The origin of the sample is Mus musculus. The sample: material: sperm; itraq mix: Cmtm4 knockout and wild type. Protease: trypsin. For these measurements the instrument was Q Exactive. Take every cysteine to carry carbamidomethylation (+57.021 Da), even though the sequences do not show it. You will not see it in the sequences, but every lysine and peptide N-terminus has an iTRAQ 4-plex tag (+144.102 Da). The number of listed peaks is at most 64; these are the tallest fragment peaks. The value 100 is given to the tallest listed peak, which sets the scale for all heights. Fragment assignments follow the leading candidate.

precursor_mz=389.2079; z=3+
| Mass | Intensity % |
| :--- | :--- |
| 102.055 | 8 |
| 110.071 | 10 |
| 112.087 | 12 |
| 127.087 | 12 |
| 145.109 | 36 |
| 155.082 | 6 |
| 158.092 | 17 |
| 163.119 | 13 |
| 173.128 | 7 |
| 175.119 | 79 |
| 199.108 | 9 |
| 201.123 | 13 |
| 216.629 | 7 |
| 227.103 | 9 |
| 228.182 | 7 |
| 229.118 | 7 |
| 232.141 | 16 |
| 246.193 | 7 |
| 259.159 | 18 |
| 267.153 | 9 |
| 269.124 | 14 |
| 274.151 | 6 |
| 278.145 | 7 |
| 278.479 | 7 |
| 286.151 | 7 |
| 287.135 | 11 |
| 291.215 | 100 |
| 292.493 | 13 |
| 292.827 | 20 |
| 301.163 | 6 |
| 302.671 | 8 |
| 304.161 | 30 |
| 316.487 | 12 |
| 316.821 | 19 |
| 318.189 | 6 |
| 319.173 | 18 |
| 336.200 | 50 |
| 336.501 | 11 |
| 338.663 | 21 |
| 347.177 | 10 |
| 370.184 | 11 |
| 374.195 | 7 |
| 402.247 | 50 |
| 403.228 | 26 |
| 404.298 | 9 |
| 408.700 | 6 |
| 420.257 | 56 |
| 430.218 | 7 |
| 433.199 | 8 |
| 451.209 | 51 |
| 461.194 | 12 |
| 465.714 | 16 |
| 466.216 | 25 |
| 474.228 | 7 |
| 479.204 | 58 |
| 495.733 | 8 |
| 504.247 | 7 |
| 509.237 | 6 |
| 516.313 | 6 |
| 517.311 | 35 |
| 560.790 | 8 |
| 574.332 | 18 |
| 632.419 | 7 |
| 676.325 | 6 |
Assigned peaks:
291.215: y1
420.257: y2
517.311: y3
259.159: y3++
574.332: y4
232.141: b1
319.173: b2
479.204: b3
402.247: y2-H2O
403.228: y2-NH3
301.163: b2-H2O
461.194: b3-H2O
451.209: a3
127.087: GP-CO internal
155.082: GP internal
199.108: PE-CO internal
227.103: PE internal
102.055: imm. E
145.109: cleaved tag
Best hit: SSCLGPEK (0.99)
Modified residues: only the fixed ones; Chemical formula: C43[13C]6H84N12[15N]2O16S; Calculated monoisotopic mass: 1164.6052 Da; Precursor error: -2.9 ppm; Intensity explained: 48%